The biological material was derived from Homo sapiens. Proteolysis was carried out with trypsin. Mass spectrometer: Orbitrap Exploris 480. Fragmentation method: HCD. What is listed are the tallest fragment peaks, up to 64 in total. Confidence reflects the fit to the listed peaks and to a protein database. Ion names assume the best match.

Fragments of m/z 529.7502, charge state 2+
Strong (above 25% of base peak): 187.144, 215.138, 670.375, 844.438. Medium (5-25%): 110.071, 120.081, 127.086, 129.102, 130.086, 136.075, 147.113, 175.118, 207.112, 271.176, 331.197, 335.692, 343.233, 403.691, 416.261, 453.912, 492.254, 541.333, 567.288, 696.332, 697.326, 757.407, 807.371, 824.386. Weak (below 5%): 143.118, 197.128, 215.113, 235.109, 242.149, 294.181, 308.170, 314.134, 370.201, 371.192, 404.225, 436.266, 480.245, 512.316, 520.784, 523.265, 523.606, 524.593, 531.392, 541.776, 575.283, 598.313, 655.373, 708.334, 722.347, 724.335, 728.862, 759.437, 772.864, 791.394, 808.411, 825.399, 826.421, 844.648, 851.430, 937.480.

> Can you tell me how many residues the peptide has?
9 residues in total.

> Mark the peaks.
y1 +R (175.118) | y4 +TAG (404.225) | y5 +Y (567.288) | y6 +E (696.332) | y7 +Q (824.386) | b2 +SF (235.109) | y2-17 (215.113) | y7-17 (807.371) | y7-18^2 (403.691) | a2 (207.112) | imm. F (120.081) | imm. Y (136.075)

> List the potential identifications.
* SFQEYTAGR [99%]

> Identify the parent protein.
NLR family CARD domain-containing protein 4 (NLRC4, Q9NPP4), residues 445 to 453.